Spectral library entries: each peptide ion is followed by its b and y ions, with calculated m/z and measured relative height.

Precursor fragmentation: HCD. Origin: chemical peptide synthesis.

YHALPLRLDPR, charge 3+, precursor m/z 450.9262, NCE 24
[
175.119, 3 [y1]
272.172, 100 [y2]
301.130, 29 [b2]
372.167, 8 [b3]
485.251, 4 [b4]
490.306, 2 [y8(2+)]
525.825, 14 [y9(2+)]
540.303, 55 [b9(2+)]
]

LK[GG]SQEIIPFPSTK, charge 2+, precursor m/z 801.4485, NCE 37
[
147.113, 5 [y1]
248.160, 12 [y2]
335.193, 11 [y3]
356.229, 10 [b2]
432.245, 100 [y4]
443.261, 6 [b3]
571.320, 4 [b4]
579.314, 11 [y5]
580.322, 1 [y10(2+)]
676.366, 70 [y6]
700.362, 5 [b5]
789.451, 13 [y7]
813.446, 5 [b6]
902.535, 3 [y8]
926.531, 3 [b7]
1031.577, 4 [y9]
1159.636, 1 [y10]
1246.668, 8 [y11]
]

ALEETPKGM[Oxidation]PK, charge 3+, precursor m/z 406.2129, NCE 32
[
147.113, 9 [y1]
185.128, 30 [b2]
244.166, 48 [y2]
288.662, 4 [y5(2+)]
337.189, 74 [y6(2+)]
387.713, 46 [y7(2+)]
391.201, 4 [y3]
448.222, 41 [y4]
452.234, 15 [y8(2+)]
487.237, 1 [b9(2+)]
516.755, 79 [y9(2+)]
573.297, 28 [y10(2+)]
576.317, 23 [y5]
673.370, 100 [y6]
774.418, 22 [y7]
903.460, 11 [y8]
1032.503, 2 [y9]
]

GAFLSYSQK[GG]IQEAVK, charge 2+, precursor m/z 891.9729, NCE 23
[
147.113, 29 [y1]
246.181, 15 [y2]
276.134, 52 [b3]
317.218, 40 [y3]
389.218, 23 [b4]
446.261, 26 [y4]
476.250, 26 [b5]
574.320, 53 [y5]
639.314, 22 [b6]
687.404, 35 [y6]
697.867, 43 [y11(2+)]
733.867, 12 [b12(2+)]
754.409, 61 [y12(2+)]
769.386, 33 [b13(2+)]
818.920, 26 [b14(2+)]
827.944, 59 [y13(2+)]
929.541, 38 [y7]
1057.600, 29 [y8]
1096.542, 27 [b9]
1144.632, 100 [y9]
1209.626, 32 [b10]
1307.695, 53 [y10]
1394.727, 84 [y11]
1466.727, 22 [b12]
]

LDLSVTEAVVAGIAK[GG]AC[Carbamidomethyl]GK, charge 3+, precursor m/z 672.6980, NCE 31
[
147.113, 8 [y1]
204.134, 14 [y2]
229.118, 58 [b2]
342.202, 20 [b3]
364.165, 13 [y3]
374.692, 7 [y6(2+)]
429.234, 15 [b4]
435.202, 24 [y4]
459.745, 6 [y8(2+)]
495.263, 11 [y9(2+)]
544.798, 5 [y10(2+)]
594.332, 4 [y11(2+)]
629.850, 9 [y12(2+)]
677.340, 26 [y5]
694.372, 9 [y13(2+)]
744.896, 33 [y14(2+)]
748.377, 49 [y6]
758.393, 6 [b7]
794.430, 15 [y15(2+)]
829.430, 7 [b8]
837.946, 24 [y16(2+)]
861.461, 26 [y7]
894.488, 10 [y17(2+)]
918.483, 100 [y8]
928.499, 7 [b9]
952.001, 10 [y18(2+)]
989.520, 85 [y9]
1088.588, 62 [y10]
1187.656, 18 [y11]
1258.694, 10 [y12]
1387.736, 7 [y13]
]

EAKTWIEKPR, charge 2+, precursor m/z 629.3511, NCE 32
[
175.119, 10 [y1]
272.172, 24 [y2]
329.182, 9 [b3]
400.267, 26 [y3]
430.230, 19 [b4]
465.264, 11 [y7(2+)]
529.309, 75 [y4]
564.830, 15 [y9(2+)]
642.393, 55 [y5]
828.473, 92 [y6]
929.520, 100 [y7]
]

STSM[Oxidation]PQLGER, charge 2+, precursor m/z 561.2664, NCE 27
[
175.119, 3 [y1]
189.087, 9 [b2]
276.119, 4 [b3]
350.193, 9 [y6(2+)]
361.183, 10 [y3]
423.154, 8 [b4]
423.711, 9 [y7(2+)]
467.227, 12 [y8(2+)]
474.267, 6 [y4]
517.750, 3 [y9(2+)]
602.326, 3 [y5]
699.378, 100 [y6]
761.350, 1 [b7]
846.414, 8 [y7]
933.446, 16 [y8]
]